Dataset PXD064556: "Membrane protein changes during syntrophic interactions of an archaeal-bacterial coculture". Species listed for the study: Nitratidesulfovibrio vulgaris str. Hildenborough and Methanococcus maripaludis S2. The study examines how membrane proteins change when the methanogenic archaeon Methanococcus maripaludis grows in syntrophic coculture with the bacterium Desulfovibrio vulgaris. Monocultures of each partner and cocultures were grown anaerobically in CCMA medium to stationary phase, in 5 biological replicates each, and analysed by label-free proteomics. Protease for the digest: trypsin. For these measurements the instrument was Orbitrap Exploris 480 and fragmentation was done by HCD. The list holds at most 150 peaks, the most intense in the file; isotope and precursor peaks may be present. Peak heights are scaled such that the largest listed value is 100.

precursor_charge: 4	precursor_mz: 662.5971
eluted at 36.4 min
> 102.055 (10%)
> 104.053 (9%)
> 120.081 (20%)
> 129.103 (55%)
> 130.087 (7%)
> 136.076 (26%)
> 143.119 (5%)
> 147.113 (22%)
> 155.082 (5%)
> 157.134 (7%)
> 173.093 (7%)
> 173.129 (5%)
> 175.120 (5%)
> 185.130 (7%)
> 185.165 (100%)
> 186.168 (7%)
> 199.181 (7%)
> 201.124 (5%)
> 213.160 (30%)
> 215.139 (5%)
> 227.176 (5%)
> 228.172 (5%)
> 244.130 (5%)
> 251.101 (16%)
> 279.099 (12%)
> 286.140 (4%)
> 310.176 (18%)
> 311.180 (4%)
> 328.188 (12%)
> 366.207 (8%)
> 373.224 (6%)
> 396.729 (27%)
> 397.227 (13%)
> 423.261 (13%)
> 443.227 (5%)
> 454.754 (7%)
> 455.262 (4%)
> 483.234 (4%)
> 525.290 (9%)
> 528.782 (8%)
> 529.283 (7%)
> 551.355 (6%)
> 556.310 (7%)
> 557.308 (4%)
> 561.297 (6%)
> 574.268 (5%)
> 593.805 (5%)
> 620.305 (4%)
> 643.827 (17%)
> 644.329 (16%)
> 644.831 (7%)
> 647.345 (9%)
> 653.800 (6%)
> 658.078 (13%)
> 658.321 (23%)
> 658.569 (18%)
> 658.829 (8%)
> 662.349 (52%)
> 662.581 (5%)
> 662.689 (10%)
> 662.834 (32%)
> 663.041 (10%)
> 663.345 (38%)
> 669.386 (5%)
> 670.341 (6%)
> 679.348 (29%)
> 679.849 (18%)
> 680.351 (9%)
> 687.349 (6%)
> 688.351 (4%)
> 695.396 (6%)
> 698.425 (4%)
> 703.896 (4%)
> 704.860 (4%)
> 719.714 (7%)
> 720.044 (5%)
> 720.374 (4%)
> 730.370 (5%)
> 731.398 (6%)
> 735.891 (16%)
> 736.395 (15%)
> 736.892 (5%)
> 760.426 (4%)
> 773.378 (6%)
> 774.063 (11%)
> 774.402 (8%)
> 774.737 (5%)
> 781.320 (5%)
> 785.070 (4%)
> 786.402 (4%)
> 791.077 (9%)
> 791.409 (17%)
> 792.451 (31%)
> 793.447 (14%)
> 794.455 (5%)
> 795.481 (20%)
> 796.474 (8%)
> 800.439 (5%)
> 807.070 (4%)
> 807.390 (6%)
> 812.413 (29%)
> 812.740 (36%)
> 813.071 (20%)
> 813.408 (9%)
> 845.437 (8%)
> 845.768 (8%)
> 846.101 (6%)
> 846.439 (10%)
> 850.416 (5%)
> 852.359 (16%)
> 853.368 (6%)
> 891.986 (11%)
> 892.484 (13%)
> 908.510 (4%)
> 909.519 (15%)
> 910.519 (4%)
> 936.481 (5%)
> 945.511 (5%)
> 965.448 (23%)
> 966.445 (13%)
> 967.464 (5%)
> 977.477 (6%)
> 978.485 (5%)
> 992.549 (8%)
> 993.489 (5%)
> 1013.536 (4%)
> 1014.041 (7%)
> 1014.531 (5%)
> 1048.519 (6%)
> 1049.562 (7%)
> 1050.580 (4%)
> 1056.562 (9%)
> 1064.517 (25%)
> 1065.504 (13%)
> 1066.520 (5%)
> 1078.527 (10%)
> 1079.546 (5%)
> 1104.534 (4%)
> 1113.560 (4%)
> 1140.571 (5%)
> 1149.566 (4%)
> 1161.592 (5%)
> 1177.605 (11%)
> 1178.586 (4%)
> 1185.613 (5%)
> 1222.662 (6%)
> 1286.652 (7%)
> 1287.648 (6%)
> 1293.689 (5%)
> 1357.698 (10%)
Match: LVDYMDKGAAIIATEM[+15.9949]NPFKLYK
ID confidence: 99%
Other contenders: n/a
Elemental formula: C121H191N27O35S2; Monoisotopic mass: 2646.3437 Da; Mass error: +5.9 ppm; Explained intensity: 53%; Bonds covered: 20 of 22; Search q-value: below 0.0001; Protein's organism: Methanococcus maripaludis; Observed mass: 2646.359 Da
Identified fragments: 147.113: y1; 310.176: y2; 423.261: y3; 551.355: y4; 698.425: y5; 795.481: y6; 909.519: y7; 455.262: y7++; 1056.562: y8; 528.782: y8++; 1185.613: y9; 1286.652: y10; 643.827: y10++; 1357.698: y11; 679.348: y11++; 735.891: y12++; 891.986: y16++; 1013.536: y18++; 719.714: y19+++; 774.063: y20+++; 812.413: y21+++; 845.437: y22+++; 213.160: b2; 328.188: b3; 993.489: b9; 1064.517: b10; 1177.605: b11; 129.103: y1-H2O; 130.087: y1-NH3; 1293.689: y11-CH4SO; 647.345: y11-CH4SO++; 670.341: y11-H2O++; 703.896: y12-CH4SO++; 1104.534: b20-NH3++; 185.165: a2; 658.078: precursor-H2O++++; 155.082: int AT-H2O; 157.134: int AI-CO; 173.093: int AT; 185.130: int AI; 199.181: int II-CO; 227.176: int II; 244.130: int DK; 279.099: int DY; 373.224: int PFK; 102.055: immonium E; 104.053: immonium M; 120.081: immonium F; 136.076: immonium Y; 186.168: a2 13C; 311.180: y2 13C; 529.283: y8++ 13C; 644.329: y10++ 13C; 644.831: y10++ 13C2; 679.849: y11++ 13C; 680.351: y11++ 13C2; 720.044: y19+++ 13C; 720.374: y19+++ 13C2; 736.395: y12++ 13C; 736.892: y12++ 13C2; 774.402: y20+++ 13C; 774.737: y20+++ 13C2; 845.768: y22+++ 13C; 846.101: y22+++ 13C2; 846.439: y22+++ 13C3; 892.484: y16++ 13C; 910.519: y7 13C; 1014.041: y18++ 13C; 1287.648: y10 13C